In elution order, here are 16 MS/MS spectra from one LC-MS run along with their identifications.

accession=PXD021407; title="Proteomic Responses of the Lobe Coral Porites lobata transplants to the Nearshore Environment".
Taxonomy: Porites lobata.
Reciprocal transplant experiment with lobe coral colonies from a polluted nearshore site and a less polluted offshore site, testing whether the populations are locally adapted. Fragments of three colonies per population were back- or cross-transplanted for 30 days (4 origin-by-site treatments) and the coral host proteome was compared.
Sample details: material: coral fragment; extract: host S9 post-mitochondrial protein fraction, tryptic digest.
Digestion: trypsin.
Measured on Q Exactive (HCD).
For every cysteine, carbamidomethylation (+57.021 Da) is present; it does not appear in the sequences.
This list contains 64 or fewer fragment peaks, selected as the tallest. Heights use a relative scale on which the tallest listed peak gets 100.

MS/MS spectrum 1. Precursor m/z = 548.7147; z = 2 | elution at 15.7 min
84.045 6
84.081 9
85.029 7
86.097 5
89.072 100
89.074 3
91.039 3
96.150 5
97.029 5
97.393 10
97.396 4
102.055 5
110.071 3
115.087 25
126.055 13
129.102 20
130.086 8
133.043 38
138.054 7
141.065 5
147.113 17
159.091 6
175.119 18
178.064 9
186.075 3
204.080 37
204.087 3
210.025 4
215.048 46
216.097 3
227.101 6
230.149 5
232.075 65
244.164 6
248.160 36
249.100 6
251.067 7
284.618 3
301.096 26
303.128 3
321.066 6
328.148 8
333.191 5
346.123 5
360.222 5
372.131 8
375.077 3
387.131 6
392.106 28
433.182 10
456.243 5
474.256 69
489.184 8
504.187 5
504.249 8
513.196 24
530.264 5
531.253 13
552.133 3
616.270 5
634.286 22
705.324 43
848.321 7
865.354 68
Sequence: ACCACPETK
Conf.: high
Lower-ranked matches: none in contention
Matched intensity: 58%
Bonds covered: 7 of 8
Explained peaks: immonium E-H2O 84.045; immonium K-NH3 84.081; immonium E 102.055; y1-H2O 129.102; y1-NH3 130.086; immonium C(cam) 133.043; y1 147.113; a2 204.080; internal-PE 227.101; y2-H2O 230.149; b2 232.075; y2 248.160; internal-CC 321.066; internal-PET 328.148; internal-CPE 387.131; b3 392.106; y7²⁺ 433.182; y4-H2O 456.243; y4 474.256; y8-H2O²⁺ 504.187; y8²⁺ 513.196; internal-CCAC 552.133; y5-H2O 616.270; y5 634.286; y6 705.324; y7-NH3 848.321; y7 865.354

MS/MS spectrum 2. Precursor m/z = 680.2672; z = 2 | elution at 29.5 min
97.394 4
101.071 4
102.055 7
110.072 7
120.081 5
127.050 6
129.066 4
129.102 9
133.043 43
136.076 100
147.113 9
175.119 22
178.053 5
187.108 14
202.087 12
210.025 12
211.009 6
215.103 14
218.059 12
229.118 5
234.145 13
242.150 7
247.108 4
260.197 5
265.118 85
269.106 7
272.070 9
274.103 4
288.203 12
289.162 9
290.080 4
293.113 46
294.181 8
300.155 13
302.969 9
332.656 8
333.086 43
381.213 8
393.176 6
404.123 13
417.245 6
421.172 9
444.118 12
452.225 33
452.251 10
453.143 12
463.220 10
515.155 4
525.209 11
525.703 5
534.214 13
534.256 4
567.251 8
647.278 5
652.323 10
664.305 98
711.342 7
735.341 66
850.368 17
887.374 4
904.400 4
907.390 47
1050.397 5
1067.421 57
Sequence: YECGDAPDYNR
Conf.: high
Lower-ranked matches: none in contention
Matched intensity: 73%
Bonds covered: 9 of 10
Explained peaks: immonium E 102.055; immonium C(cam) 133.043; immonium Y 136.076; y1 175.119; internal-CG 218.059; a2 265.118; internal-EC-H2O 272.070; y2 289.162; internal-EC 290.080; b2 293.113; y5²⁺ 332.656; internal-CGD 333.086; internal-CGDA 404.123; y3 452.225; b3 453.143; y9-H2O²⁺ 525.209; y9-NH3²⁺ 525.703; y9²⁺ 534.214; y4 567.251; y5-NH3 647.278; y5 664.305; y6 735.341; y7 850.368; y8 907.390; y9-NH3 1050.397; y9 1067.421

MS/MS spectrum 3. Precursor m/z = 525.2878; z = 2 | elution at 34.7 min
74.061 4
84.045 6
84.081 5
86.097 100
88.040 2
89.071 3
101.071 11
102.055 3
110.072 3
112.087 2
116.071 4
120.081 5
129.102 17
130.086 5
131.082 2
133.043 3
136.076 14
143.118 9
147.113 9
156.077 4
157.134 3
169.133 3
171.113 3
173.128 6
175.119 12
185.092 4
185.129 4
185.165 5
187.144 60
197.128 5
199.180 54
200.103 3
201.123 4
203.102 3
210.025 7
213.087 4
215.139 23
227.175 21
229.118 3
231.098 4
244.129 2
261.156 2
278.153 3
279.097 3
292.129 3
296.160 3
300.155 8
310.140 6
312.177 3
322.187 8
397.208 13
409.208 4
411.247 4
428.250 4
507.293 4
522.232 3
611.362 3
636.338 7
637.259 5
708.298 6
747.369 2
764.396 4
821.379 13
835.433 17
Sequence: TLAQSGTIMK
Conf.: high
Lower-ranked matches: none in contention
Matched intensity: 53%
Bonds covered: 5 of 9
Explained peaks: a1 74.061; immonium Q-NH3 84.045; immonium K-NH3 84.081; immonium L/I 86.097; immonium Q 101.071; y1-H2O 129.102; y1-NH3 130.086; y1 147.113; internal-LA-CO 157.134; internal-LA 185.129; a2 187.144; b2-H2O 197.128; internal-AQ 200.103; b2 215.139; y2 278.153; b4-NH3 397.208; y6 636.338; y7-NH3 747.369; y7 764.396; y8 835.433

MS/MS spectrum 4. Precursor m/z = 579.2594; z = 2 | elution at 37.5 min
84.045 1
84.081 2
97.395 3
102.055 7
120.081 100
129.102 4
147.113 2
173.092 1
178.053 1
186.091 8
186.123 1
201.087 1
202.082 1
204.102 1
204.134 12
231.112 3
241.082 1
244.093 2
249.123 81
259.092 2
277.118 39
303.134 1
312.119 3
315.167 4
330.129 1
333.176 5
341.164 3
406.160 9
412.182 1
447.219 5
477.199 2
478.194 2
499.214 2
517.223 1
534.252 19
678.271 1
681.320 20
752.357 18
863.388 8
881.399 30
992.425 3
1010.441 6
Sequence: FEEAFSNEGK
Conf.: high
Lower-ranked matches: none in contention
Matched intensity: 95%
Bonds covered: 9 of 9
Explained peaks: immonium E-H2O 84.045; immonium K-NH3 84.081; immonium E 102.055; immonium F 120.081; y1-H2O 129.102; y1 147.113; internal-EA-CO 173.092; y2-H2O 186.123; internal-EA 201.087; internal-SN 202.082; y2 204.134; internal-EE-H2O 241.082; internal-NE 244.093; a2 249.123; internal-EE 259.092; b2 277.118; internal-EEA-H2O 312.119; y3-H2O 315.167; internal-EEA 330.129; y3 333.176; y6²⁺ 341.164; b3 406.160; y4 447.219; b4 477.199; internal-FSNE 478.194; y5-NH3 517.223; y5 534.252; y6 681.320; y7 752.357; y8-H2O 863.388; y8 881.399; y9-H2O 992.425; y9 1010.441

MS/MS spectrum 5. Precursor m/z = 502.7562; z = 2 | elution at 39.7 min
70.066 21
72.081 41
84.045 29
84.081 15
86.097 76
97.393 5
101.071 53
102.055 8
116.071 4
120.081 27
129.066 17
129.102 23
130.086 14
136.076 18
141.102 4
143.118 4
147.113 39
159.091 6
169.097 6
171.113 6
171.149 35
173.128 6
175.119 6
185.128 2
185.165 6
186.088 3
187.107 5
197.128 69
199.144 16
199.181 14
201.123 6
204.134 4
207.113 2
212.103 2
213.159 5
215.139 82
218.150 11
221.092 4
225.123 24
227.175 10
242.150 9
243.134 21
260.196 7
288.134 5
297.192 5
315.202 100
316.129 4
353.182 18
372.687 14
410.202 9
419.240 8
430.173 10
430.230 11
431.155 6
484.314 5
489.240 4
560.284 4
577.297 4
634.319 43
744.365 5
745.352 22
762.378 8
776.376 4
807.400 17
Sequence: EIQGFDPAK
Conf.: high
Lower-ranked matches: none in contention
Matched intensity: 66%
Bonds covered: 7 of 8
Explained peaks: immonium P 70.066; immonium E-H2O 84.045; immonium K-NH3 84.081; immonium L/I 86.097; immonium Q 101.071; a1 102.055; immonium F 120.081; y1-H2O 129.102; y1-NH3 130.086; internal-PA-CO 141.102; y1 147.113; internal-PA 169.097; internal-QG 186.088; y2-NH3 201.123; a2 215.139; y2 218.150; b2-H2O 225.123; internal-IQ 242.150; b2 243.134; y3-H2O 297.192; y3 315.202; b3-H2O 353.182; y7-H2O²⁺ 372.687; b4-H2O 410.202; y4 430.230; y5 577.297; y6 634.319; y7-H2O 744.365; y7-NH3 745.352; y7 762.378

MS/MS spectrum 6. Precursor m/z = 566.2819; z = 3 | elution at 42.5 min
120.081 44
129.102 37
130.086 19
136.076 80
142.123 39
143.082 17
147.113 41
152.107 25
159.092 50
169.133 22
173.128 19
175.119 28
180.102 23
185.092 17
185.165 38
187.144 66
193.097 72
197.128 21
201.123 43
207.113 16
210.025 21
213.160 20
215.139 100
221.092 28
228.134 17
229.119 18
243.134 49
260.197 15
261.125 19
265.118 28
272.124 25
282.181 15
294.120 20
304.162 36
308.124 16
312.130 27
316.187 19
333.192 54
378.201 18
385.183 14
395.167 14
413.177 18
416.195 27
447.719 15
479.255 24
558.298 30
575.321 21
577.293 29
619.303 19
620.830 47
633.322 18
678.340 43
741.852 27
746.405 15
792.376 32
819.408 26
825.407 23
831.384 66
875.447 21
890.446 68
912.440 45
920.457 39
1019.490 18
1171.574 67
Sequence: LTSSHPNAAQDIEWK
Conf.: fairly high
Lower-ranked matches: none in contention
Matched intensity: 32%
Bonds covered: 6 of 14
Explained peaks: y1-H2O 129.102; y1-NH3 130.086; y1 147.113; immonium W 159.092; a2 187.144; b2-H2O 197.128; b2 215.139; internal-SSH-H2O 294.120; internal-SSH 312.130; y2 333.192; internal-NAAQ 385.183; internal-TSSH 413.177; y4-NH3 558.298; y4 575.321; y13²⁺ 741.852; y14²⁺ 792.376; y10 1171.574

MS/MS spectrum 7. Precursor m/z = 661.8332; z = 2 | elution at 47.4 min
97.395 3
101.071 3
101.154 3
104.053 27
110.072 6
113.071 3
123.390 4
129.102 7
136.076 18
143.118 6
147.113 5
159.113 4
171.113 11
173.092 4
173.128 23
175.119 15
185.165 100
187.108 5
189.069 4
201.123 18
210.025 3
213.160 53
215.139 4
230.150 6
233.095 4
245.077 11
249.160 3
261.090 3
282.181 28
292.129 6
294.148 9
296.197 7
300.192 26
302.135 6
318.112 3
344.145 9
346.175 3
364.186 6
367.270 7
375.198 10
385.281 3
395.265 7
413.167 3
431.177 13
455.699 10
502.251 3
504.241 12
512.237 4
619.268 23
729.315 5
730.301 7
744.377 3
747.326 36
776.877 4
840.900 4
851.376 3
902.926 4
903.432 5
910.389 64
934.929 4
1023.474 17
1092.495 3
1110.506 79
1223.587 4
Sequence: VLSLYQDEAER
Conf.: high
Lower-ranked matches: none in contention
Matched intensity: 74%
Bonds covered: 9 of 10
Explained peaks: immonium Q 101.071; immonium Y 136.076; internal-LS-CO 173.128; y1 175.119; a2 185.165; internal-LS 201.123; b2 213.160; internal-DE 245.077; b3-H2O 282.181; internal-YQ 292.129; b3 300.192; internal-SLY-H2O 346.175; internal-SLY 364.186; y3 375.198; b4-H2O 395.265; y7²⁺ 455.699; y4 504.241; y8²⁺ 512.237; y5 619.268; y6-H2O 729.315; y6-NH3 730.301; y6 747.326; y7 910.389; y8 1023.474; y9-H2O 1092.495; y9 1110.506; y10 1223.587

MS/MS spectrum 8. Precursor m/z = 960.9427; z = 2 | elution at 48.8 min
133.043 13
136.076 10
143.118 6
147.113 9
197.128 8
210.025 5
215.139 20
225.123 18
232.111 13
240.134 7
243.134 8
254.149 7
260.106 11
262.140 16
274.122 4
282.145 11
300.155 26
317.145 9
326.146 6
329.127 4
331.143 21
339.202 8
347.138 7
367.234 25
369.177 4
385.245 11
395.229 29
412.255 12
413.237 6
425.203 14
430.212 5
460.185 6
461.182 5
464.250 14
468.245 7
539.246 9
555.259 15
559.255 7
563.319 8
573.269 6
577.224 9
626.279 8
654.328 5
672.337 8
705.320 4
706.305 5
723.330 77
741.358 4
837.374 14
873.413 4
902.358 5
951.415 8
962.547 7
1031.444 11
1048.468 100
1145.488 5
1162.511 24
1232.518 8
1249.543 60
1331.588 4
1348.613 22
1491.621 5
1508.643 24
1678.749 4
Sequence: EIGLCVSNPNNPSNYDK
Conf.: high
Lower-ranked matches: none in contention
Matched intensity: 83%
Bonds covered: 15 of 16
Explained peaks: immonium C(cam) 133.043; immonium Y 136.076; y1 147.113; a2 215.139; b2-H2O 225.123; internal-CV-CO 232.111; b2 243.134; internal-CV 260.106; y2 262.140; internal-LC 274.122; b3-H2O 282.145; b3 300.155; internal-NPN 326.146; internal-CVS-H2O 329.127; internal-GLC 331.143; internal-CVS 347.138; a4 385.245; b4-H2O 395.229; b4 413.237; y3 425.203; internal-GLCV 430.212; internal-CVSN 461.182; y4 539.246; b5-H2O 555.259; b5 573.269; internal-PSNYD 577.224; y5 626.279; b6-H2O 654.328; b6 672.337; y6-H2O 705.320; y6-NH3 706.305; y6 723.330; b7-H2O 741.358; y7 837.374; b8 873.413; y8 951.415; y9-NH3 1031.444; y9 1048.468; y10-NH3 1145.488; y10 1162.511; y11-NH3 1232.518; y11 1249.543; y12-NH3 1331.588; y12 1348.613; y13-NH3 1491.621; y13 1508.643; y15 1678.749

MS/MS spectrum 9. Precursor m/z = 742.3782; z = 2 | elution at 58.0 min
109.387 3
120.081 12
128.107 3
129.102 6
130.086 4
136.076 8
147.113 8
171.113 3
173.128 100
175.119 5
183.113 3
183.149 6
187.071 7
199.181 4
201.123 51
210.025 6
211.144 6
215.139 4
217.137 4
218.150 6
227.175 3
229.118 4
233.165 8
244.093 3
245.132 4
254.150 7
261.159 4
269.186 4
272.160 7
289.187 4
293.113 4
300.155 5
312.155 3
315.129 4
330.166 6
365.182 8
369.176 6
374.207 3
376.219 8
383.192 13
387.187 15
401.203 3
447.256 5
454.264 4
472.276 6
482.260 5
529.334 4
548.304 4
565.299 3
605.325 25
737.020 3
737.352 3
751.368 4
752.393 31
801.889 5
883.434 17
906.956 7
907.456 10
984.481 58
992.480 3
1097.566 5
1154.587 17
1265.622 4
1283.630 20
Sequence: TVEGITMFGTASAAK
Conf.: high
Lower-ranked matches: none in contention
Matched intensity: 74%
Bonds covered: 13 of 14
Explained peaks: immonium F 120.081; y1-H2O 129.102; y1-NH3 130.086; y1 147.113; internal-GI 171.113; a2 173.128; b2-H2O 183.113; internal-EG 187.071; b2 201.123; internal-IT 215.139; y2 218.150; internal-VE 229.118; y3-NH3 272.160; y3 289.187; internal-EGI 300.155; b3-H2O 312.155; b3 330.166; b4-H2O 369.176; y4 376.219; b4 387.187; internal-EGIT 401.203; y5 447.256; b5-H2O 482.260; y6 548.304; y7 605.325; y8 752.393; y9 883.434; y10 984.481; y11 1097.566; y12 1154.587; y13-H2O 1265.622; y13 1283.630

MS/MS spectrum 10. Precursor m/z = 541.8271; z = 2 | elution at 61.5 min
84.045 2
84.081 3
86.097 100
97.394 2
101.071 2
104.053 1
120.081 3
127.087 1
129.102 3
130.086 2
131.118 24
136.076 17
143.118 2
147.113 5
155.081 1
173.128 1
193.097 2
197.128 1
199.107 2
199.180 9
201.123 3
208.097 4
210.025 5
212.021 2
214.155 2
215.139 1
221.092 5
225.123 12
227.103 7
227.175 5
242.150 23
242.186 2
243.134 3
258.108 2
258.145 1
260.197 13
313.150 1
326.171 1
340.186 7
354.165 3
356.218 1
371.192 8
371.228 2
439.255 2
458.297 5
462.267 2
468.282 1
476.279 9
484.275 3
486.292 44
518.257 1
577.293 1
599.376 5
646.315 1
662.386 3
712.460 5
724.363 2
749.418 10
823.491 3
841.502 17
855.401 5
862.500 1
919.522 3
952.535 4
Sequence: LQELIPELK
Conf.: high
Lower-ranked matches: none in contention
Matched intensity: 73%
Bonds covered: 6 of 8
Explained peaks: immonium E-H2O 84.045; immonium K-NH3 84.081; immonium L/I 86.097; immonium Q 101.071; y1-H2O 129.102; y1-NH3 130.086; y1 147.113; internal-PE-CO 199.107; internal-LI-CO 199.180; a2 214.155; internal-EL-CO 215.139; b2-NH3 225.123; internal-PE 227.103; internal-LI 227.175; b2 242.150; y2-H2O 242.186; internal-EL 243.134; internal-QE 258.108; y2 260.197; internal-IPE 340.186; b3-NH3 354.165; internal-ELI 356.218; b3 371.192; y3-H2O 371.228; y4-H2O 468.282; y8-H2O²⁺ 476.279; b4 484.275; y4 486.292; y5 599.376; y6 712.460; y7-H2O 823.491; y7 841.502; y8-NH3 952.535
Probable second peptide in the scan: YGISGFPTIK, 2+, precursor 541.80. Ions: b2 221.092; y4 458.297; y6 662.386; y7 749.418; y8 862.500; y9 919.522

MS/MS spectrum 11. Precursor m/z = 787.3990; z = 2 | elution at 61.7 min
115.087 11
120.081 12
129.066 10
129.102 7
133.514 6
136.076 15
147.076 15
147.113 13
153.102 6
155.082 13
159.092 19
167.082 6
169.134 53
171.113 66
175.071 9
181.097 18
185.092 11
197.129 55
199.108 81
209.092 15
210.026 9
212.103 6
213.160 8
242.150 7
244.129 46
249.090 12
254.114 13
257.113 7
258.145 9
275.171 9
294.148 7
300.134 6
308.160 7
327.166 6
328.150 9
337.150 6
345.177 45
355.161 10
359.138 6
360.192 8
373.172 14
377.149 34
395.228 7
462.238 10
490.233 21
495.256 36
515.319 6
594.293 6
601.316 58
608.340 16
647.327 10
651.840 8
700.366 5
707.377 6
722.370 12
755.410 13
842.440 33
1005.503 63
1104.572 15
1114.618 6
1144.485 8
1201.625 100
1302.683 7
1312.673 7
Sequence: SSPTPVYSFIGYQK
Conf.: high
Lower-ranked matches: none in contention
Matched intensity: 76%
Bonds covered: 11 of 13
Explained peaks: immonium F 120.081; y1-H2O 129.102; immonium Y 136.076; a2 147.076; y1 147.113; internal-SP-H2O 167.082; internal-PV-CO 169.134; internal-IG 171.113; b2 175.071; internal-PT-H2O 181.097; internal-SP 185.092; internal-PV 197.129; internal-PT 199.108; a3 244.129; b3-H2O 254.114; y2-NH3 258.145; y2 275.171; a4 345.177; b4-H2O 355.161; internal-PVY 360.192; b4 373.172; internal-PTPV 395.228; internal-IGYQ 462.238; y4 495.256; internal-PVYSF 594.293; y10²⁺ 601.316; y5 608.340; y11²⁺ 651.840; y12²⁺ 700.366; internal-PVYSFI 707.377; y6 755.410; y7 842.440; y8 1005.503; y9 1104.572; y10 1201.625; y11 1302.683

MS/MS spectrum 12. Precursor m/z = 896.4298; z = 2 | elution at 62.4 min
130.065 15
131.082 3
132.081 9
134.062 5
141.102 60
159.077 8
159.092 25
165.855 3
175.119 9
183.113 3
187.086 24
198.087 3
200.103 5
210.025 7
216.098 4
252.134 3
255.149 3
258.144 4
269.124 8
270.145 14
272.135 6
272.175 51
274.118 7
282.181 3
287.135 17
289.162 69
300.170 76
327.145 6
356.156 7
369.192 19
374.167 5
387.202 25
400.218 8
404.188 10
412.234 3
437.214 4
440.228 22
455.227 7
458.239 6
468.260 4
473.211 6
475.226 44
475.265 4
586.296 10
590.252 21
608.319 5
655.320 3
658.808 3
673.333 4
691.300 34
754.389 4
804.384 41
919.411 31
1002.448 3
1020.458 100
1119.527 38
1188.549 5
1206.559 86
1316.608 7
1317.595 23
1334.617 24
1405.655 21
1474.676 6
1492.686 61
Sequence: LWSAQSVTDLTDADNR
Conf.: high
Lower-ranked matches: none in contention
Matched intensity: 83%
Bonds covered: 14 of 15
Explained peaks: internal-SA-CO 131.082; internal-SA 159.077; immonium W 159.092; y1 175.119; internal-QS-H2O 198.087; internal-AQ 200.103; internal-QS 216.098; internal-SAQ-H2O 269.124; y2-NH3 272.135; a2 272.175; internal-WS 274.118; internal-SAQ 287.135; y2 289.162; b2 300.170; b3-H2O 369.192; internal-SAQS 374.167; b3 387.202; y3 404.188; b4-H2O 440.228; b4 458.239; internal-WSAQ 473.211; y4 475.226; b5 586.296; y5 590.252; b6-H2O 655.320; y12-H2O²⁺ 658.808; b6 673.333; y6 691.300; b7-H2O 754.389; y7 804.384; y8 919.411; y9-H2O 1002.448; y9 1020.458; y10 1119.527; y11-H2O 1188.549; y11 1206.559; y12-H2O 1316.608; y12-NH3 1317.595; y12 1334.617; y13 1405.655; y14-H2O 1474.676; y14 1492.686

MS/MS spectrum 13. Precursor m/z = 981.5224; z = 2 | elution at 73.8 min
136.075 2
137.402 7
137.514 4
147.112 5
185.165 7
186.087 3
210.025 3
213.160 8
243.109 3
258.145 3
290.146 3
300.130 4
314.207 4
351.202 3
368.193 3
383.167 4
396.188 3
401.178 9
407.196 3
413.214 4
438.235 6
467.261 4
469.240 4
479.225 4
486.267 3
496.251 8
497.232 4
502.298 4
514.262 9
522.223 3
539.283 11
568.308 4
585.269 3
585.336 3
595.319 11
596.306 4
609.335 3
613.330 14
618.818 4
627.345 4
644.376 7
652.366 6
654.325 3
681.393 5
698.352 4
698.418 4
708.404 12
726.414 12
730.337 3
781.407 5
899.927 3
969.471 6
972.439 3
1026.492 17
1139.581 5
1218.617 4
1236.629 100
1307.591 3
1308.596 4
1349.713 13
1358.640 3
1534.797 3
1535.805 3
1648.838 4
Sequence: VLTGGGQLPLGGMEITSGFK
Conf.: high
Lower-ranked matches: none in contention
Matched intensity: 68%
Bonds covered: 14 of 19
Explained peaks: y1 147.112; a2 185.165; internal-GQ 186.087; b2 213.160; internal-GGQ 243.109; internal-GGGQ 300.130; b3 314.207; y3 351.202; y4 438.235; b6-H2O 467.261; y5 539.283; internal-PLGGME 585.269; a7 585.336; b7-H2O 595.319; b7-NH3 596.306; b7 613.330; y12²⁺ 618.818; y6 652.366; a8 698.418; b8-H2O 708.404; b8 726.414; y7 781.407; y9 969.471; y10 1026.492; y11 1139.581; y12-H2O 1218.617; y12 1236.629; y13 1349.713; y15 1534.797; y15+i 1535.805; y17 1648.838

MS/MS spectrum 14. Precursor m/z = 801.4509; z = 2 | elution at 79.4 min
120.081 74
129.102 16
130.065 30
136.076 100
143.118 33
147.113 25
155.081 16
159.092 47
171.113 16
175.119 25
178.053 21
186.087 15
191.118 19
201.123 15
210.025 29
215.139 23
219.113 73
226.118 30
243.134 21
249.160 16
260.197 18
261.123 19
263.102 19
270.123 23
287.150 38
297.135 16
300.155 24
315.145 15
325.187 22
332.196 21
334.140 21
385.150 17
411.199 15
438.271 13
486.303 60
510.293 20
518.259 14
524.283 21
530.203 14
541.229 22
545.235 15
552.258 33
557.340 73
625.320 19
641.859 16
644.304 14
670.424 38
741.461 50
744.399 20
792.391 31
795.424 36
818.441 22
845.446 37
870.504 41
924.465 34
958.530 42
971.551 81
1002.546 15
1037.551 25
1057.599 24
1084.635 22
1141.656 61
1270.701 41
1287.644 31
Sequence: FAIEGLTEAIAPTLR
Conf.: high
Lower-ranked matches: none in contention
Matched intensity: 38%
Bonds covered: 11 of 14
Explained peaks: immonium F 120.081; y1 175.119; a2 191.118; b2 219.113; internal-IEG 300.155; b3 332.196; y4 486.303; b5 518.259; y5 557.340; y6 670.424; y7 741.461; y8 870.504; y9 971.551; y10 1084.635; y11 1141.656; y12 1270.701
Probable second peptide in the scan: GFDPGAVLTAIQQER, 2+, precursor 801.42. Ions: b6 545.235; b7 644.304; y6 744.399; y7 845.446; y8 958.530; y9 1057.599

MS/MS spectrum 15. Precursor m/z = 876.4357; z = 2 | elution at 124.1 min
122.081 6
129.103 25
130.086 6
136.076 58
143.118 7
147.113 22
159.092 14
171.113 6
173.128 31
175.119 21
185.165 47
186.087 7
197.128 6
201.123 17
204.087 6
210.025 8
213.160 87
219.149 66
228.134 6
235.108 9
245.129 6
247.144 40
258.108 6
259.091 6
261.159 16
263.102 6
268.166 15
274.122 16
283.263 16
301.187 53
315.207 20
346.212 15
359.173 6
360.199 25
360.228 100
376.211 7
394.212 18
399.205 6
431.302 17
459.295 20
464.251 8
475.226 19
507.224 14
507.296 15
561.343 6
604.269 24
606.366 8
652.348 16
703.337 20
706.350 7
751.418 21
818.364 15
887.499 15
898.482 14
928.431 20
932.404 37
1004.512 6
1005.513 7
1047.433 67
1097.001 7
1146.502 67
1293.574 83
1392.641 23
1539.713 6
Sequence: VLFVFVDNDVEDNAR
Conf.: high
Lower-ranked matches: none in contention
Matched intensity: 60%
Bonds covered: 12 of 14
Explained peaks: y1 175.119; a2 185.165; internal-NA 186.087; b2 213.160; internal-FV-CO 219.149; internal-FV 247.144; internal-LF 261.159; internal-VFV 346.212; y3 360.199; b3 360.228; internal-FVF 394.212; a4 431.302; b4 459.295; y4 475.226; internal-LFVF 507.296; y5 604.269; b5 606.366; y6 703.337; y7 818.364; y8 932.404; y9 1047.433; y10 1146.502; y11 1293.574; y13 1539.713

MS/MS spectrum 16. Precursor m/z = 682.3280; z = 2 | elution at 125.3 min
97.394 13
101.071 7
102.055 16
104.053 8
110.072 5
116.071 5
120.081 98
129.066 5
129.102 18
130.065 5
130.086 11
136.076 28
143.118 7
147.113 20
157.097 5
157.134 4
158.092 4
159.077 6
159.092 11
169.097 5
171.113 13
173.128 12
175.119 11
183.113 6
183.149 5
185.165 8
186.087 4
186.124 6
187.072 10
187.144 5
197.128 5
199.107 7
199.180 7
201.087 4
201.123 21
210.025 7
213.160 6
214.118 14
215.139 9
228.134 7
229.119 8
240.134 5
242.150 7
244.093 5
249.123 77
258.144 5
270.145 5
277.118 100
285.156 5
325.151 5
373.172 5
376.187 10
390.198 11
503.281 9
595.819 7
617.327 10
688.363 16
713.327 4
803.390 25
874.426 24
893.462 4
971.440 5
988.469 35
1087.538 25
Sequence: FEVNADANLNEK
Conf.: high
Lower-ranked matches: none in contention
Matched intensity: 71%
Bonds covered: 9 of 11
Explained peaks: immonium E 102.055; immonium F 120.081; y1-H2O 129.102; y1-NH3 130.086; y1 147.113; internal-NA-CO 158.092; internal-AD-CO 159.077; internal-NA 186.087; internal-VN-CO 186.124; internal-AD 187.072; internal-EV-CO 201.123; internal-VN 214.118; internal-NL 228.134; internal-EV 229.119; internal-NE 244.093; a2 249.123; y2-H2O 258.144; b2 277.118; internal-VNA 285.156; y3-NH3 373.172; b3 376.187; y3 390.198; y4 503.281; y5 617.327; y6 688.363; y7 803.390; y8 874.426; y9-NH3 971.440; y9 988.469; y10 1087.538